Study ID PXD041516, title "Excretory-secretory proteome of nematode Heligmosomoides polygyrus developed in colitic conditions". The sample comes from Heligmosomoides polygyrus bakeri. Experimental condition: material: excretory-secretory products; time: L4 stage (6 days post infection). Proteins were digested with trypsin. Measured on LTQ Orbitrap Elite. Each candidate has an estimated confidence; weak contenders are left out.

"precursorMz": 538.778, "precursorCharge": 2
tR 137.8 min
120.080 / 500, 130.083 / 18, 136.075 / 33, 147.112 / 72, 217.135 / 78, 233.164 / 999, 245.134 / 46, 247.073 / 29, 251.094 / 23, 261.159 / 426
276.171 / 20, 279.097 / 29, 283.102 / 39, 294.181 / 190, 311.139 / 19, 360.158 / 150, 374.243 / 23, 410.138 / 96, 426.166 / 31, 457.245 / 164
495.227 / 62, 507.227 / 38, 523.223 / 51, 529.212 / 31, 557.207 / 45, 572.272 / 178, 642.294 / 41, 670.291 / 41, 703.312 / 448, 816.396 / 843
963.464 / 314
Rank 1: LFIMDYFK
ID confidence: very strong
Chemical formula: C54H77N9O12S; Calculated mass: 1075.5412 Da; Explained intensity: 93%; Protein's organism: Heligmosomoides polygyrus
Identified fragments: 120.080 is imm F, 136.075 is imm Y, 147.112 is y1+, 233.164 is a2+, 247.073 is internal MD, 261.159 is b2+, 276.171 is y2-H2O+, 279.097 is internal DY, 294.181 is y2+, 311.139 is internal YF, 360.158 is internal IMD, 374.243 is b3+, 410.138 is internal MDY, 426.166 is internal DYF, 457.245 is y3+, 507.227 is internal FIMD, 523.223 is internal IMDY, 557.207 is internal MDYF, 572.272 is y4+, 703.312 is y5+, 816.396 is y6+, 963.464 is y7+